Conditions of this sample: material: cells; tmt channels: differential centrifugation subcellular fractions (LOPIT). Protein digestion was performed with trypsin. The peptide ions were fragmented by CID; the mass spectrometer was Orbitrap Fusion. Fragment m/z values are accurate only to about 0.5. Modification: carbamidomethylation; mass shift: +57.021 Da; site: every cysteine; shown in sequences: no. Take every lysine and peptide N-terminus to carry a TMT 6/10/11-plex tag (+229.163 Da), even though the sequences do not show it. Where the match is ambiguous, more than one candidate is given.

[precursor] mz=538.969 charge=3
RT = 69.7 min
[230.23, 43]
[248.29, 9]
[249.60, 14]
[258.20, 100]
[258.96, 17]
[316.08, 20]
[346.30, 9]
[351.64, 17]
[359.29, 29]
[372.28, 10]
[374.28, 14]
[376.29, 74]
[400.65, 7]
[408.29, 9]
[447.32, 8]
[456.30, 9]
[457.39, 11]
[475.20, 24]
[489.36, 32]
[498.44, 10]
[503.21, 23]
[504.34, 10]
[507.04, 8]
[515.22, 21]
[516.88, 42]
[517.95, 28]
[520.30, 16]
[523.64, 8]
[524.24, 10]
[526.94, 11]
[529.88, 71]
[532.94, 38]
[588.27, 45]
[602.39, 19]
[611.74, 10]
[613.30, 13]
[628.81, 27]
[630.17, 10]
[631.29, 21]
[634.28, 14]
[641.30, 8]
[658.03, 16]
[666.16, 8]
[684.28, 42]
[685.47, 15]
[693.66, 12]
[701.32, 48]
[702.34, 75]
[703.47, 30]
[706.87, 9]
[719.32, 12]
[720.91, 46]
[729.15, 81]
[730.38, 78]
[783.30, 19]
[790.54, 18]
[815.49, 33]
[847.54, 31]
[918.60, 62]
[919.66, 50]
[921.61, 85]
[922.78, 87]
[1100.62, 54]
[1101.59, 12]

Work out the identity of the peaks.
* 359.29 = y3 +PSR
* 515.22 = y4 +R
* 258.20 = y4++
* 630.17 = y5 +D
* 701.32 = y6 +A
* 400.65 = y7++ +V
* 457.39 = y8++ +L
* 658.03 = y12++
* 372.28 = b2 +AA
* 503.21 = b3 +M
* 631.29 = b4 +Q
* 702.34 = b5 +A
* 815.49 = b6 +L
* 408.29 = b6++
* 1100.62 = b9 +VAD
* 628.81 = b10++ +R
* 720.91 = b12++ +PS
* 351.64 = y6++ or b5++
* 532.94 = parent-H2O+++
* 504.34 = b3 isotope
* 703.47 = b5 isotope
* 1101.59 = b9 isotope

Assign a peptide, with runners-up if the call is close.
AAMQALVADRPSR
Conf.: 0.99
Lower-ranked matches: none in contention